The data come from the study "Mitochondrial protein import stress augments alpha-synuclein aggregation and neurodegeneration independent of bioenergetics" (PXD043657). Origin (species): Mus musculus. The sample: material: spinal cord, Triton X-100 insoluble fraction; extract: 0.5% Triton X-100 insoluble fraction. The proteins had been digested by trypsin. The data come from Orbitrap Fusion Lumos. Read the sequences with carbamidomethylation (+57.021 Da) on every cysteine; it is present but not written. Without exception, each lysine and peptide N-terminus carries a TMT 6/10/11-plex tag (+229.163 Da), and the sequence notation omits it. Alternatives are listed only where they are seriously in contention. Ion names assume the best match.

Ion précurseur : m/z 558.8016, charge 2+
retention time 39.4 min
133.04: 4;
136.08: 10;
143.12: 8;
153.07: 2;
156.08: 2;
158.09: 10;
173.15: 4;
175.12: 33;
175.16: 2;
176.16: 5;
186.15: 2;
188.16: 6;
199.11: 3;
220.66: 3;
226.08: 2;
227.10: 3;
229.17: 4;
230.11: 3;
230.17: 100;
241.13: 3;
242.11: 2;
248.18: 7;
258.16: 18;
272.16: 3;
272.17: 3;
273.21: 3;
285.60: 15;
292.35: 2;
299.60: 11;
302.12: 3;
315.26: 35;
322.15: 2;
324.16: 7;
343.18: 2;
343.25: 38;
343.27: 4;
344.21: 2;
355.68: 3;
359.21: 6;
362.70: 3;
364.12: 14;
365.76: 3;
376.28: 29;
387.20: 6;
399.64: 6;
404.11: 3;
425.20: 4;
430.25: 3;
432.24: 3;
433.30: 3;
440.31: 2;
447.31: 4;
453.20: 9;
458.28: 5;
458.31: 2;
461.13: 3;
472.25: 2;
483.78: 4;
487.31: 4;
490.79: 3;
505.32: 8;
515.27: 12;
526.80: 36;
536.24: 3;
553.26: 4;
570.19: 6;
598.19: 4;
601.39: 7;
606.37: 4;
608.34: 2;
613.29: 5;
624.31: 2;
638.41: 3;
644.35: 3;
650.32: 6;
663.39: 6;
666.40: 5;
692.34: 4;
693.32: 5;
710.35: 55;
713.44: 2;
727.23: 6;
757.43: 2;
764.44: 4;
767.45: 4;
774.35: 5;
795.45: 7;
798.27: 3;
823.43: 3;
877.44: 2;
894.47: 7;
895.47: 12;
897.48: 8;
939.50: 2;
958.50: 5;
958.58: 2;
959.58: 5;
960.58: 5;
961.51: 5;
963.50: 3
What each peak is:
175.12,y1
322.15,y2
774.35,y6
343.25,b1
440.31,b2
666.40,b4
795.45,b5
158.09,y1-NH3
258.16,y2-CH4SO
387.20,y3-CH4SO
613.29,y5-CH4SO
710.35,y6-CH4SO
315.26,a1
638.41,a4
767.45,a5
526.80,precursor-CH4SO++
230.17,whole tag
Proposed peptide: IPPEEM[Oxidation]R
How sure: very likely, 95%
Mods: oxidation on M6
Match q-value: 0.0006
Order not fixed by the main ion series: P3-E4